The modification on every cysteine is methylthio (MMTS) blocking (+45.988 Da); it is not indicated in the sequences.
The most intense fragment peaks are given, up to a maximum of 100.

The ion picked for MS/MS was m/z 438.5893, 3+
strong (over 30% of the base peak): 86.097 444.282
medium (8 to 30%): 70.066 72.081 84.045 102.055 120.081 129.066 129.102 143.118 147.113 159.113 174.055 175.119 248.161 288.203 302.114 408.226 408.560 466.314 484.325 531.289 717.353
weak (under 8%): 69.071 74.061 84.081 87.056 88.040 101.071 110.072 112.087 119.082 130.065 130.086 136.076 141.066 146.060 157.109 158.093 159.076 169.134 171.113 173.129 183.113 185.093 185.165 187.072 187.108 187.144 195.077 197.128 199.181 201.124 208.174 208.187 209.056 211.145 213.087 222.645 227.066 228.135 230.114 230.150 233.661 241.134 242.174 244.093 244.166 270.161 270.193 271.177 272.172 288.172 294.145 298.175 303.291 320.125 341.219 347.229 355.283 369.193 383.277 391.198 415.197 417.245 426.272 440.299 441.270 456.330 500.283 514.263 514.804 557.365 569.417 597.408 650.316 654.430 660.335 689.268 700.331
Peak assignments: y1 +R (175.119), y2 +L (288.203), y3 +E (417.245), y4 +N (531.289), y5 +E (660.335), y6 +G (717.353), b2 +RL (270.193), b3 +L (383.277), b4 +T (484.325), b5 +I (597.408), b6 +G (654.430), y1-H2O (157.109), y1-NH3 (158.093), y2-NH3 (271.177), y4-NH3 (514.263), y6-NH3 (700.331), b4-H2O (466.314), b4-H2O++ (233.661), a3 (355.283), a4 (456.330), a5 (569.417), imm T (74.061), imm E-H2O (84.045), imm L/I (86.097), imm N (87.056), imm E (102.055), imm R-NH3 (112.087)
Likeliest peptide: RLLTIGENELR [confident, 99%]
PTMs: none | Chemical formula: C56H100N18O18 | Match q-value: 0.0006 | From protein: Kinesin-like protein KIF20B (Kif20b, Q80WE4) | Position in protein: 842-852 | Neutral mass: 1312.746 Da

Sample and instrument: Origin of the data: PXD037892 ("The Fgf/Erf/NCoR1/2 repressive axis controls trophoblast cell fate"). In terms of species, the sample is from Mus musculus. The sample: strain: TSGFP trophoblast stem cell line; material: trophoblast stem cells; genotype: Tbl1x-3xFlag overexpression; treatment: PD0325901; dose: 3 µM; extract: anti-FLAG co-immunoprecipitation of nuclear extract, on-bead digest; method: Q Exactive HF. The peptides result from digestion with trypsin. Frag. method: HCD.